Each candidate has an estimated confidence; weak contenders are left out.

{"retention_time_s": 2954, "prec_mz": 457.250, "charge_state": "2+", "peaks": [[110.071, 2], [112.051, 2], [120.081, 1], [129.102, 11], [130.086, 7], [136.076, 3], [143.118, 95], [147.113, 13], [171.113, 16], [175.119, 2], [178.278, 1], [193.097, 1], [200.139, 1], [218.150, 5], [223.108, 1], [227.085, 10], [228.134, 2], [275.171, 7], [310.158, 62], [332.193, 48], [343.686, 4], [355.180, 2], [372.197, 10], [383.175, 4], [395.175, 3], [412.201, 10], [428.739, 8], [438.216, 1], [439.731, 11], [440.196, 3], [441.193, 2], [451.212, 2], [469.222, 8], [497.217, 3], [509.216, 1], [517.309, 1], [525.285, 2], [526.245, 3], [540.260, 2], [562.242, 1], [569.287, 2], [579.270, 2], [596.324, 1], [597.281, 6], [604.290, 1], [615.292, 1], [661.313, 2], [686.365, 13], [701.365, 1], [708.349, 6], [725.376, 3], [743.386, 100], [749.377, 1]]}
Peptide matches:
1. GLGK[Biotin]GGAK, 0.90
Modified residues: biotinylation on K4
Formula: C39H68N12O11S
Calculated monoisotopic mass: 912.4851 Da
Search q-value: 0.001
Taxon: Mus musculus
Observed mass: 912.485 Da
Residues whose order the peaks leave open: none
Peak labels:
ion	m/z
y6	743.386
a2	143.118
y4	332.193
b2	171.113
y5	686.365
y1	147.113
y1-H2O	129.102
y6^2	372.197
internal-GK[Biotin]	412.201
internal-GK[Biotin]G	469.222
y7^2	428.739
y1-NH3	130.086
y3	275.171
y2	218.150
y5^2	343.686
internal-GK[Biotin]GG	526.245
b3	228.134
internal-K[Biotin]GGA	540.260
internal-LGK[Biotin]	525.285
a3	200.139
b7-H2O	749.377

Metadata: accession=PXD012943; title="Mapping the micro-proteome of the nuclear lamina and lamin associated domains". Sampled organism(s): Mus musculus. Digestion of the proteins employed trypsin. Spectra from LTQ Orbitrap, fragmentation method HCD.